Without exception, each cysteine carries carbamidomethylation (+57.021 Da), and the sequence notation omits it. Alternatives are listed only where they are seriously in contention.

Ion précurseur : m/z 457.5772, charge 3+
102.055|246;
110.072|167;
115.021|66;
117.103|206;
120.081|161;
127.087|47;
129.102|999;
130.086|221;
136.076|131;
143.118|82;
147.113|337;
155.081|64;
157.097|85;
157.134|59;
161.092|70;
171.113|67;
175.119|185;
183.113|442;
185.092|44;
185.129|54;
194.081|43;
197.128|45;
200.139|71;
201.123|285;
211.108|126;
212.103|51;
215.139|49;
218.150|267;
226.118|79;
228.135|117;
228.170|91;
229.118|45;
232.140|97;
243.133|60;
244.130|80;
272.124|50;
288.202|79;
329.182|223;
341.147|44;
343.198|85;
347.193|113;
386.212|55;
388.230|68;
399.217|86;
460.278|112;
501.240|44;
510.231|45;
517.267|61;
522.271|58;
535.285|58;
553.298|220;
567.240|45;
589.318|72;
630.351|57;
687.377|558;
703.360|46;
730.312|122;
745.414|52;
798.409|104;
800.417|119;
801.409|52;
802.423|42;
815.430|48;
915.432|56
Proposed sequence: EVVKDPNELEAK (confidence 99%)
PTMs: none | Molecular formula: C59H99N15O22 | Monoisotopic mass: 1369.7089 Da | Error: +0.6 ppm | Matched intensity: 47% | Precursor neutral mass: 1369.710 Da | Residues whose order the peaks leave open: E1-V2
Assignments:
y1: 147.113
y2: 218.150
y3: 347.193
y4: 460.278
y5: 589.318
y6: 703.360
y7: 800.417
y8: 915.432
y9(2+): 522.271
b2: 229.118
y1-18: 129.102
y1-17: 130.086
y2-18: 200.139
y3-18: 329.182
b2-18: 211.108
b5-18: 553.298
a1: 102.055
a2: 201.123
int(PNE): 341.147
int(VKD): 343.198

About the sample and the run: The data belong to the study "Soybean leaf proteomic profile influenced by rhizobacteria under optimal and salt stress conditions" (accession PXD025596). Sample origin: Glycine max. Sample conditions: material: leaf; setting: growth chamber, vermiculite; time: 28 days after planting. Enzyme used for proteolysis: trypsin. Measurements were performed with Q Exactive HF as the instrument.